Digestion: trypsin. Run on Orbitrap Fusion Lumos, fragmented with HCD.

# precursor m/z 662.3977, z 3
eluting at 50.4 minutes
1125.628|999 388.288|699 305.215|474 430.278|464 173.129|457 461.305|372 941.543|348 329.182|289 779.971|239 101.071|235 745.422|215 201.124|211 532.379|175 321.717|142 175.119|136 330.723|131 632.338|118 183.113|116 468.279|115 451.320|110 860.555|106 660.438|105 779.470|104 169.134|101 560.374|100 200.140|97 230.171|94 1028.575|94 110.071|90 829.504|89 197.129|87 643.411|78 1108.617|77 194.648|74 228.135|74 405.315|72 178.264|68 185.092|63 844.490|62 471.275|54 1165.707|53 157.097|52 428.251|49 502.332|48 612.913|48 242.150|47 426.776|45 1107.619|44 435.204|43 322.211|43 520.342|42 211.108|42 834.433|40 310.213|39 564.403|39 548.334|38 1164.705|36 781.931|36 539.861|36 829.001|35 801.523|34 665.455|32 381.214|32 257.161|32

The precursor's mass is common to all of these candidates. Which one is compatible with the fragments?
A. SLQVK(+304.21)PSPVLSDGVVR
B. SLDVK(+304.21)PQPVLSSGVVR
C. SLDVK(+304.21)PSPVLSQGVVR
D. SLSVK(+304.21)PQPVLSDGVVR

Answer A: SLQVK(+304.21)PSPVLSDGVVR. Count the b and y ions that match: 15 for A, 3 for B, 3 for C and 8 for D.

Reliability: 0.99
Ion assignments:
175.119	y(1)
430.278	y(4)
632.338	y(6)
745.422	y(7)
844.490	y(8)
941.543	y(9)
471.275	y(9) 2+
1028.575	y(10)
1125.628	y(11)
779.470	y(12) 2+
829.001	y(13) 2+
201.124	b(2)
329.182	b(3)
428.251	b(4)
860.555	b(5)
257.161	y(2)-NH3
1107.619	y(11)-H2O
183.113	b(2)-H2O
173.129	a(2)
157.097	GV internal
169.134	PV-CO internal
185.092	PS internal
197.129	PV internal
200.140	QV-CO internal
228.135	QV internal
242.150	LQ internal
310.213	PVL internal
381.214	PSPV internal
532.379	VK(+304.21) internal
660.438	QVK(+304.21) internal
101.071	imm. Q
305.215	cleaved tag